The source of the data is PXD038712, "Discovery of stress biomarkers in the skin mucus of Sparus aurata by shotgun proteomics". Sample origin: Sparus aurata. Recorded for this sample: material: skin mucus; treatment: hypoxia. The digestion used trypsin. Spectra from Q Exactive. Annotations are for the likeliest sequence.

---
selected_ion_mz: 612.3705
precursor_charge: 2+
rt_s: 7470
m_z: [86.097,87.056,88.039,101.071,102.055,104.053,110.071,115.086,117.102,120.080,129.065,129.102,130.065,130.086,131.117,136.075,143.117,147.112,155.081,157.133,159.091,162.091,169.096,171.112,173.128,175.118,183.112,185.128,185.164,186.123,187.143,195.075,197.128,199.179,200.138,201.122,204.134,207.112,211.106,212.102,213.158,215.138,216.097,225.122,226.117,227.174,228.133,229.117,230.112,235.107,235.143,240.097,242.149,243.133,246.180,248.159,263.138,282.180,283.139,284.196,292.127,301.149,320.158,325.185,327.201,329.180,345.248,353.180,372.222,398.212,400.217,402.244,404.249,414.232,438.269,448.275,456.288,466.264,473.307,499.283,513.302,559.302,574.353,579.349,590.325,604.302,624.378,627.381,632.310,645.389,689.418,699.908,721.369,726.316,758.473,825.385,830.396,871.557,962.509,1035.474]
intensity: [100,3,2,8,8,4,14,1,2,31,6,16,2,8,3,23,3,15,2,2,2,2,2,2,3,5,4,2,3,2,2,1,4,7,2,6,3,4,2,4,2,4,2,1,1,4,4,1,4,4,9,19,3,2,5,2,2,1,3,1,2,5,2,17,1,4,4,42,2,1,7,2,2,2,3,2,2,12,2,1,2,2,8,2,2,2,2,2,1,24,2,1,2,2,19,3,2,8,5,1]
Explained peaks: immonium L/I at 86.097 | immonium Q at 101.071 | y1-H2O at 129.102 | y1-NH3 at 130.086 | y1 at 147.112 | LA-CO internal at 157.133 | LA internal at 185.128 | IL-CO internal at 199.179 | QV-CO internal at 200.138 | a2 at 212.102 | IL internal at 227.174 | QV internal at 228.133 | TQ internal at 230.112 | b2 at 240.097 | QI internal at 242.149 | y2 at 246.180 | ATQ-H2O internal at 283.139 | ATQ internal at 301.149 | a3 at 325.185 | QVV internal at 327.201 | TQV internal at 329.180 | y3 at 345.248 | b3 at 353.180 | ATQV internal at 400.217 | LATQ internal at 414.232 | a4 at 438.269 | b4 at 466.264 | y4 at 473.307 | y5 at 574.353 | b5 at 579.349 | y6-H2O at 627.381 | y6 at 645.389 | y7 at 758.473 | y8 at 871.557
Candidate: (-17.03)-QQILLATQVVK
P(correct): 0.99
Not ruled out: none
Modified residues: cyclisation to pyroglutamate on the N-terminus
Precursor mass error: -1.7 ppm
Backbone bonds with an ion: 9 of 10
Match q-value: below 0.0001
Protein: T-complex protein 1 subunit epsilon (CCT5, A0A671XH78)
Protein's organism: Sparus aurata
Precursor neutral mass: 1222.726 Da
Further peaks fit a co-eluting peptide: VYGALMWSLGK (2+, m/z 612.83): y2 at 204.134 | b2 at 263.138 | b3 at 320.158 | y4 at 404.249 | y5 at 590.325 | y6 at 721.369 | y9 at 962.509